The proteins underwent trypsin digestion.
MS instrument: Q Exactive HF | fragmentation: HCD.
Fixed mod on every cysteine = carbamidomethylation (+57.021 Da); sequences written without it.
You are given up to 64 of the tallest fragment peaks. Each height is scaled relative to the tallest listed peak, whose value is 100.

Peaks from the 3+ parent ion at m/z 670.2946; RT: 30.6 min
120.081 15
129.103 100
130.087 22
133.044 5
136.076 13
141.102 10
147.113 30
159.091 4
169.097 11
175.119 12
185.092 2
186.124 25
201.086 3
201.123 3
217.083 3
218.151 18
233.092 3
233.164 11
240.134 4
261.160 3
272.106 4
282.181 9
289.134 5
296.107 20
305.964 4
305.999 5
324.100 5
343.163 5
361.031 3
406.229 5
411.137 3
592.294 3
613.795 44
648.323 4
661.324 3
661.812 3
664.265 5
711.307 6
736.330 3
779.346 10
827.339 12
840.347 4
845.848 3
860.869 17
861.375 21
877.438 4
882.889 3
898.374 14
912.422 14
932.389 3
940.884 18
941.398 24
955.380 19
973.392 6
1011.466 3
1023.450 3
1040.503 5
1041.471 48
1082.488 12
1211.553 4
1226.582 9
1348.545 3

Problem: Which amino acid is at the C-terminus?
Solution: K, lysine.

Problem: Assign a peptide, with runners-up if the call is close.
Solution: KCYSEDWYERGESTAK
Conf.: near certain
Other candidates: none

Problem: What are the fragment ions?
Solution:
147.113: y1
218.151: y2
406.229: y4
592.294: y6
877.438: y8
1040.503: y9
1226.582: y10
613.795: y10 2+
779.346: y13 2+
289.134: b2
845.848: b13 2+
129.103: y1-H2O
130.087: y1-NH3
201.123: y2-NH3
272.106: b2-NH3
411.137: internal-CYS
133.044: C(cam) immonium
136.076: Y immonium
159.091: W immonium

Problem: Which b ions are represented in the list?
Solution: b2 and b13.

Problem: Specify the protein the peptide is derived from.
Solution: Uncharacterized protein (CD630_15810, Q186D6), residues 5 to 20.

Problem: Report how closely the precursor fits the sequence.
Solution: The calculated m/z comes out at 670.2950, for an error of -0.6 ppm.

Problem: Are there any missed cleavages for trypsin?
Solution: 2, namely after K1 and R10.